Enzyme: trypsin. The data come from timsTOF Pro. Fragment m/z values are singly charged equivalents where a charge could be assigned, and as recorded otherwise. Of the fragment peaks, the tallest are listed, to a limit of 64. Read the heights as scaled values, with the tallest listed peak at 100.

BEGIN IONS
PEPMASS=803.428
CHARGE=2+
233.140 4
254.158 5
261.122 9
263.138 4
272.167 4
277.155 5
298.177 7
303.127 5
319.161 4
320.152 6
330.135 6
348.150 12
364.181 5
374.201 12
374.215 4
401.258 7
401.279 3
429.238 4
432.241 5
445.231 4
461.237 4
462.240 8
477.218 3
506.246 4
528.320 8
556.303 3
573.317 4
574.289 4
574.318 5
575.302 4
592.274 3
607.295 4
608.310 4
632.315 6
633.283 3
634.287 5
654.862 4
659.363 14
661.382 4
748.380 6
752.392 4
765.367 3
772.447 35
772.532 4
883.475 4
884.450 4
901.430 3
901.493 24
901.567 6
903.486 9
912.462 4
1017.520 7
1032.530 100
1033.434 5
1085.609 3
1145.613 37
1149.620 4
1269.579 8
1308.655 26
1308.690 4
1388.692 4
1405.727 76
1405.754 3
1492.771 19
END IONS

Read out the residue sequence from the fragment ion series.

Since the precursor at m/z 803.428 has charge 2+, its neutral mass is 1604.841 Da.

With water plus a proton (19.018) as the starting point, the y ladder from the C-terminus reads:
y2 272.167: +253.149 = possibly P + R (order not shown)
y4 528.320: +256.153 = possibly K + Q (order not shown)
y5 659.363: +131.043 = M
y6 772.447: +113.084 = L/I
y7 901.493: +129.046 = E
y8 1032.530: +131.037 = M
y9 1145.613: +113.083 = L/I
y10 1308.690: +163.077 = Y
y11 1405.727: +97.037 = P
y12 1492.771: +87.044 = S
Last y ion to MH+: 113.08 = L/I

In the b series, reading runs from the N-terminus and begins at a proton (1.007):
b? 298.177: +297.170 = a gap that this step does not resolve
b? 461.237: +163.060 = Y
b? 574.318: +113.081 = L/I

Putting the steps together: LSPYLMELM<gap 256.153><gap 253.149>. This is not a full sequence. Each L may be isoleucine.

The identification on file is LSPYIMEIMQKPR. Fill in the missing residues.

Gap 256.153 -> QK (256.154)
Gap 253.149 -> PR (253.154)
Peptide mass: 1604.842 Da (calculated).

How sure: 0.99
Explained peaks:
| m/z | ion |
|---|---|
| 272.167 | y2 |
| 528.320 | y4 |
| 659.363 | y5 |
| 772.447 | y6 |
| 901.493 | y7 |
| 1032.530 | y8 |
| 1145.613 | y9 |
| 573.317 | y9(2+) |
| 1308.690 | y10 |
| 1405.727 | y11 |
| 1492.771 | y12 |
| 298.177 | b3 |
| 461.237 | b4 |
| 574.318 | b5 |
| 254.158 | y2-18 |
| 883.475 | y7-18 |
| 884.450 | y7-17 |
| 1388.692 | y11-17 |
| 556.303 | b5-18 |
| 261.122 | internal PY |
| 277.155 | internal YI |
| 634.287 | internal PYIME |